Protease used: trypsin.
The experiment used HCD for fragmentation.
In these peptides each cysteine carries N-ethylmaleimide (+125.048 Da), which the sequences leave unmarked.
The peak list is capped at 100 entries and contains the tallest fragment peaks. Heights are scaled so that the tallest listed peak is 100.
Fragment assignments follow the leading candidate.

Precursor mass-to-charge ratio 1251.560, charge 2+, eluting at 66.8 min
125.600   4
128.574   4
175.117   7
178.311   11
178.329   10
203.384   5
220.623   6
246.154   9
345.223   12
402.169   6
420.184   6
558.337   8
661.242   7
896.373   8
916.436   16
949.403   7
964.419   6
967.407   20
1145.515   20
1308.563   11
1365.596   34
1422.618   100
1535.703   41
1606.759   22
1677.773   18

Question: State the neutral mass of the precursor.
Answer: The expression (m/z − 1.00728) × 2 evaluates to 2501.105 Da.

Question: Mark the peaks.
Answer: y13+ 1422.618, y14+ 1535.703, y12+ 1365.596, y15+ 1606.759, y10+ 1145.515, b9+ 967.407, y16+ 1677.773, y8+ 916.436, y3+ 345.223, y11+ 1308.563, y2+ 246.154, b8+ 896.373, y5+ 558.337, b9-H2O+ 949.403, y1+ 175.117, b6-NH3+ 661.242, b4+ 420.184, b4-H2O+ 402.169

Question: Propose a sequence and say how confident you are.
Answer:
- FSNAEEFAALGGYNDNEDNVVAR (near certain)